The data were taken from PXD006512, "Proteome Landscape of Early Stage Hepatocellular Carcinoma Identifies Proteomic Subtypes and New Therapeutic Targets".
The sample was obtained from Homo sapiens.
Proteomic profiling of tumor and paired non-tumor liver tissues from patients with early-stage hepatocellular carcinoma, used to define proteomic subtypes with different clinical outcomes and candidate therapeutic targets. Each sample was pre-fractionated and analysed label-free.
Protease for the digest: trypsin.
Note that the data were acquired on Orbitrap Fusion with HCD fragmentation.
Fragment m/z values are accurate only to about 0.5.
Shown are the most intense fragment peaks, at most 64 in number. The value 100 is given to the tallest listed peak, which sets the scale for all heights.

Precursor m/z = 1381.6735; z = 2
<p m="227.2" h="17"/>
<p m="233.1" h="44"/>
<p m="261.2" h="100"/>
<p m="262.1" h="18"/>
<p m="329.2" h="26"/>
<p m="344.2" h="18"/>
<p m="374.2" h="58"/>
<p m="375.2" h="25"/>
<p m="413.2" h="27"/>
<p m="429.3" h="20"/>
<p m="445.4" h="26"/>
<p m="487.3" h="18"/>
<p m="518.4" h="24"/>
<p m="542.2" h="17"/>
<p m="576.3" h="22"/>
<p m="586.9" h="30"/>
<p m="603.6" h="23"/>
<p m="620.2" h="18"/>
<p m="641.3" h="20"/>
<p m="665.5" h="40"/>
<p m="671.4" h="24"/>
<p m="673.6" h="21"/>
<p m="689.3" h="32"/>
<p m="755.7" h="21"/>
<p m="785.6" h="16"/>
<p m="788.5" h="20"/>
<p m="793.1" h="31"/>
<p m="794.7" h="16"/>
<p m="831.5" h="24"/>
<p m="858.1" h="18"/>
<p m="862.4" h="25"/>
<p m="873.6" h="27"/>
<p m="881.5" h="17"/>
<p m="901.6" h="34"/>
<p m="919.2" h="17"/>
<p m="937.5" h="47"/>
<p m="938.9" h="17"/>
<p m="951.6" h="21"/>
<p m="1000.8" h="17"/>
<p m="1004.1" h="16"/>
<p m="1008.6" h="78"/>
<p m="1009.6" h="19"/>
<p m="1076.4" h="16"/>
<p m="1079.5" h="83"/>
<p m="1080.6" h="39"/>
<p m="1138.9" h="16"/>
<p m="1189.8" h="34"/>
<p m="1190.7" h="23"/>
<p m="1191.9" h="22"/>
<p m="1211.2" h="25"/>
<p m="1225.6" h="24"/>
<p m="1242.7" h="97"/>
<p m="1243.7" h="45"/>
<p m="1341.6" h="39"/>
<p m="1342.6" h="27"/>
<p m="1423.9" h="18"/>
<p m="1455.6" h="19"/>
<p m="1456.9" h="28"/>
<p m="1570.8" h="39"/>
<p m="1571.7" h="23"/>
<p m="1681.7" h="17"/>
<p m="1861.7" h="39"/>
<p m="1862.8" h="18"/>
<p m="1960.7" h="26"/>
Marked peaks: 518.4 is y4 | 665.5 is y5 +F | 793.1 is y6 +Q | 937.5 is y8 +GS | 1008.6 is y9 +A | 1079.5 is y10 +A | 1242.7 is y11 +Y | 1341.6 is y12 +V | 671.4 is y12 2+ | 1455.6 is y13 +N | 1570.8 is y14 +D | 1861.7 is y16 +YQ | 1960.7 is y17 +V | 261.2 is b2 +LF | 374.2 is b3 +L | 487.3 is b4 +L | 673.6 is b6 +AD | 901.6 is b8 +EV | 862.4 is y7-H2O | 1225.6 is y11-NH3 | 1681.7 is y15-NH3 | 233.1 is a2 | 873.6 is a8 | 1009.6 is y9 M+1 | 1080.6 is y10 M+1 | 1243.7 is y11 M+1 | 1342.6 is y12 M+1 | 1571.7 is y14 M+1 | 1862.8 is y16 M+1
Best candidate: LFLLADEVYQDNVYAAGSQFHSFK
Confidence: 99%
Monoisotopic mass: 2761.3388 Da; Error: -2.3 ppm; Matched intensity: 60%; Backbone bonds with an ion: 16 of 23; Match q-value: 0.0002